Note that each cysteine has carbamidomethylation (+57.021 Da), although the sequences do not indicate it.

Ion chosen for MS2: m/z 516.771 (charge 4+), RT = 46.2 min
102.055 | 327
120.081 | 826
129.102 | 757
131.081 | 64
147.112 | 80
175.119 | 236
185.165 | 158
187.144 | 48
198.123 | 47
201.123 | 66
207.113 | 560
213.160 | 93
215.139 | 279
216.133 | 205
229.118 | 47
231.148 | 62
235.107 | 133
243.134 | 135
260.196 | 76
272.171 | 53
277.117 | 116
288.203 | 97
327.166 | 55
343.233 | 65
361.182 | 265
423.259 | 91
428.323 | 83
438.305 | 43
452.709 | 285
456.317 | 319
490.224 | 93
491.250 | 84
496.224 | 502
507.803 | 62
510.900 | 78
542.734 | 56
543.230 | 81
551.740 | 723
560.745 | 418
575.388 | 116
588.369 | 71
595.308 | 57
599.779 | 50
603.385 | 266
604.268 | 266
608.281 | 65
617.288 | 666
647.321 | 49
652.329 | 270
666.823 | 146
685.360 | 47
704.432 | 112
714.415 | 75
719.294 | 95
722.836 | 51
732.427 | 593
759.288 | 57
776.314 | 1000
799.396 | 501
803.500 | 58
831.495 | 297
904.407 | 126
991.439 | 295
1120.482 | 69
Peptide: KITIFEVLESKGDNEGER (very strong, 99%)
Formula: C89H146N24O32 | Intensity explained: 75% | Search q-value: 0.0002 | From protein: Bone morphogenetic protein 10 (BMP10, O95393) | Location: 164-181 | Neutral mass: 2063.055 Da
Explained peaks: imm(E) (102.06), imm(F) (120.08), y(1) (175.12), VL-CO internal (185.17), IT-CO internal (187.14), SK-H2O internal (198.12), EV-CO internal (201.12), VL internal (213.16), IT internal (215.14), SK internal (216.13), EV internal (229.12), LE internal (243.13), FE internal (277.12), b(3) (343.23), y(3) (361.18), a(4) (428.32), b(4)-H2O (438.31), y(8)²⁺ (452.71), b(4) (456.32), y(4) (490.22), TIFE internal (491.25), y(9)²⁺ (496.22), y(10)-H2O²⁺ (551.74), y(10)²⁺ (560.75), a(5) (575.39), b(5) (603.39), y(5) (604.27), y(11)-H2O²⁺ (608.28), y(11)²⁺ (617.29), y(12)²⁺ (666.82), a(6) (704.43), b(6)-H2O (714.42), y(6) (719.29), y(13)-NH3²⁺ (722.84), b(6) (732.43), y(7)-NH3 (759.29), y(7) (776.31), a(7) (803.50), b(7) (831.50), y(8) (904.41), y(9) (991.44), y(10) (1120.48)

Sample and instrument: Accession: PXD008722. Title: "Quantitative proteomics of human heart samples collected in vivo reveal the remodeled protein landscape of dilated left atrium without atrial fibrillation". The sample under study is from Homo sapiens. The sample: material: right atrium biopsy; clinical group: mitral valve regurgitation; fraction: 11. Digest: trypsin. Instrument: Q Exactive, HCD.